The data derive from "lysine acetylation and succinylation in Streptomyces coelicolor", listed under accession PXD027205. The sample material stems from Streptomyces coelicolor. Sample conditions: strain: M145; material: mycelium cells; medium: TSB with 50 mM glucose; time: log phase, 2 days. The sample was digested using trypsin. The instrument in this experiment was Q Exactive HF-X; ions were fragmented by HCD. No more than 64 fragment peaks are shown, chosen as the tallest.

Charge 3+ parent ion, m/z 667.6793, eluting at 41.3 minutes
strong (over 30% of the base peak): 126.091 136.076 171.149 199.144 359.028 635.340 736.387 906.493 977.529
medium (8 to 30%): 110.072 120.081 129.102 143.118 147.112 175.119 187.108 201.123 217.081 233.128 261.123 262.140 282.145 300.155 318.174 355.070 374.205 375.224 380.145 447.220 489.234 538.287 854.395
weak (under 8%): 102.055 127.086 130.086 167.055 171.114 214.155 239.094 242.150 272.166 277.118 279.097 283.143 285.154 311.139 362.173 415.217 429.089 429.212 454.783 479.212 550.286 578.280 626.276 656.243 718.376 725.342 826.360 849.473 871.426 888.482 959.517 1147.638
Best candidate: VVTDYFEK(ac)AGLTPYLDK
Conf.: near certain
PTMs: acetylation on K8
Formula: C94H141N19O29
Monoisotopic mass: 2000.0143 Da
Mass error: +0.9 ppm
Cleavages seen: 13 of 16
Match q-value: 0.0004
Species: Streptomyces coelicolor
Marked peaks: [(102.055, "immonium E"), (120.081, "immonium F"), (126.091, "immonium K(ac)-NH3"), (129.102, "y1-H2O+"), (130.086, "y1-NH3+"), (136.076, "immonium Y"), (143.118, "immonium K(ac)"), (147.112, "y1+"), (171.114, "GL internal"), (171.149, "a2+"), (199.144, "b2+"), (201.123, "VT internal"), (214.155, "K(ac)A-CO internal"), (217.081, "TD internal"), (233.128, "PY-CO internal"), (242.150, "K(ac)A internal"), (261.123, "PY internal"), (262.140, "y2+"), (277.118, "FE internal"), (279.097, "DY internal"), (282.145, "EK(ac)-H2O internal"), (283.143, "YF-CO internal"), (300.155, "EK(ac) internal"), (311.139, "YF internal"), (318.174, "y5++"), (362.173, "TPY internal"), (374.205, "PYL internal"), (375.224, "y3+"), (380.145, "TDY internal"), (415.217, "b4+"), (479.212, "VTDY internal"), (489.234, "PYLD internal"), (538.287, "y4+"), (550.286, "a5+"), (578.280, "b5+"), (635.340, "y5+"), (718.376, "y6-H2O+"), (736.387, "y6+"), (849.473, "y7+"), (854.395, "b7+"), (888.482, "y8-H2O+"), (906.493, "y8+"), (959.517, "y9-H2O+"), (977.529, "y9+"), (1147.638, "y10+")]